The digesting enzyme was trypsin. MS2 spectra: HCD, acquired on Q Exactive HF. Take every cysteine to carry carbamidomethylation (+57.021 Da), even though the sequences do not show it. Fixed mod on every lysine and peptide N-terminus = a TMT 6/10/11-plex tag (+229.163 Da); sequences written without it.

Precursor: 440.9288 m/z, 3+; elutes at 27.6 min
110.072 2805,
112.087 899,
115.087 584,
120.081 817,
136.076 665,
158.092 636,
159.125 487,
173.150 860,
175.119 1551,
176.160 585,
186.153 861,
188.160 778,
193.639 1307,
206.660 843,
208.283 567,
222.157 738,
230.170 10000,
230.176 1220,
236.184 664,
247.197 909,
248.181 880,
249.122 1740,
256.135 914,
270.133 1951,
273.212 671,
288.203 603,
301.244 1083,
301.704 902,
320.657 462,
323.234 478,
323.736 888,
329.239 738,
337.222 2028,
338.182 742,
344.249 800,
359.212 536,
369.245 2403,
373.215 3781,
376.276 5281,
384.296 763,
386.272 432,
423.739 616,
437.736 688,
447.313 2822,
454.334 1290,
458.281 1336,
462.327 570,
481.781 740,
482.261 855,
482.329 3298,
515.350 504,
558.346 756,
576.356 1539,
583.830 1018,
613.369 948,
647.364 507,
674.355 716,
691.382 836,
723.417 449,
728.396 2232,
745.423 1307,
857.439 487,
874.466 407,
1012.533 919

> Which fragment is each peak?
y1 = 376.276 | y2 = 447.313 | y3 = 576.356 | y4 = 691.382 | b1 = 386.272 | b1(2+) = 193.639 | b4 = 745.423 | b4(2+) = 373.215 | b5 = 874.466 | b5(2+) = 437.736 | y3-H2O = 558.346 | y4-NH3 = 674.355 | b2-NH3 = 482.329 | b3-NH3 = 613.369 | b4-NH3 = 728.396 | b5-NH3 = 857.439 | immonium R-NH3 = 112.087 | intact tag = 230.170

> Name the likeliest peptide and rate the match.
RLMDEAK 99%

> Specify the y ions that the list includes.
y1, y2, y3 and y4.

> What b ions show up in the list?
b1, b4 and b5.

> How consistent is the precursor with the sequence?
The mass error is +0.7 ppm, as the calculated m/z is 440.9285.

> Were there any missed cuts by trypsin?
1, namely after R1.